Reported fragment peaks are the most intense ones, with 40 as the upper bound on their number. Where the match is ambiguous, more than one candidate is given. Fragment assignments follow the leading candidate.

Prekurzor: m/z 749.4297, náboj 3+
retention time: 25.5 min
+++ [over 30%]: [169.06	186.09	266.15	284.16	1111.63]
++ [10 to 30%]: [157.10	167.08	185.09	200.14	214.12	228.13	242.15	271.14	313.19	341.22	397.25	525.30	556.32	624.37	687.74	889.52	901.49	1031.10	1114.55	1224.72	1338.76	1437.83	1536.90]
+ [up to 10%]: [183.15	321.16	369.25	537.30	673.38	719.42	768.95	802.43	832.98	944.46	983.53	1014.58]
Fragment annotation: 157.10: PS-CO internal; 167.08: PS-H2O internal; 169.06: b2-NH3; 185.09: PS internal; 186.09: b2; 200.14: QV-CO internal; 214.12: VN internal; 228.13: QV internal; 242.15: LQ internal; 266.15: PSV-H2O internal; 284.16: PSV internal; 313.19: VVN internal; 321.16: y2; 341.22: VLQ internal; 397.25: PSVL internal; 525.30: PSVLQ internal; 556.32: y9^2; 624.37: PSVLQV internal; 673.38: y5; 687.74: y18^3; 719.42: y12^2; 768.95: y13^2; 802.43: y6; 832.98: y14^2; 889.52: y15^2; 901.49: y7; 1014.58: y8; 1031.10: y18^2; 1111.63: y9; 1224.72: y10; 1338.76: y11; 1437.83: y12; 1536.90: y13
Assignment: GQPSVLQVVNLPIVERPVC[Propionamide]K (75%); or something unlisted (25%)

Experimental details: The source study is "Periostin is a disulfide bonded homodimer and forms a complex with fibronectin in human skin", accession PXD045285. The sample is from Homo sapiens. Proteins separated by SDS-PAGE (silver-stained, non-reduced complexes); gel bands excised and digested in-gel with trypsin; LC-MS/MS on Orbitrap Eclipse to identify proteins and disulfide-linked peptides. Conditions of this sample: material: pulmonary fibroblasts; fraction: gel band 7; extract: silver-stained gel band, in-gel tryptic digest. For digestion, trypsin was used. Peptides were fragmented with HCD and the spectra were recorded on Orbitrap Eclipse.